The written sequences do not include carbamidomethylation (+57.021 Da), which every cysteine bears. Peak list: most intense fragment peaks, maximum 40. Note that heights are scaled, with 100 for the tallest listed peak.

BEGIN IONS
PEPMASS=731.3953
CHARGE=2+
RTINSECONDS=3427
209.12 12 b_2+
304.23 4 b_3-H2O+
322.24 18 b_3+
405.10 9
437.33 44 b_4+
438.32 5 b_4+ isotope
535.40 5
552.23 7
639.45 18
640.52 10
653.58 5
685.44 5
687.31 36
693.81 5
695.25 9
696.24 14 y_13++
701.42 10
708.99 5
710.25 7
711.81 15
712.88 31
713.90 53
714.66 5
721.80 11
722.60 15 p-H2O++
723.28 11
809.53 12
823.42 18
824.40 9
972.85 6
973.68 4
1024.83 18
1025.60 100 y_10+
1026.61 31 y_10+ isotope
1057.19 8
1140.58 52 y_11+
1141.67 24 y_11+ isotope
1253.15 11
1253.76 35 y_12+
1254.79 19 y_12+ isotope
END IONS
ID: AHIDPLGISFGSNK[Label:13C(6)]
Match confidence: probable
PTMs: a heavy SILAC label on K14; Elemental formula: C59[13C]6H102N18O20; Theoretical neutral mass: 1460.7719 Da; Explained intensity: 52%; Bonds covered: 4 of 13; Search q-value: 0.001; Protein match: 2-oxoglutarate dehydrogenase, mitochondrial (KGD1, P20967); Protein's organism: Saccharomyces cerevisiae; Precursor neutral mass: 1460.776 Da

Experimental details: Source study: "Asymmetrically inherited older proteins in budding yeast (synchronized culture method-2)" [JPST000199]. The sample was sourced from Saccharomyces cerevisiae. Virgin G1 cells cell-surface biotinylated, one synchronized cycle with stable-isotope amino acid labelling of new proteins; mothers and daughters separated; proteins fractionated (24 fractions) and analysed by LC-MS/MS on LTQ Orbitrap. Peptides were produced with trypsin as the protease. Measured on LTQ Orbitrap. Expect fragment mass errors of up to 0.5 m/z.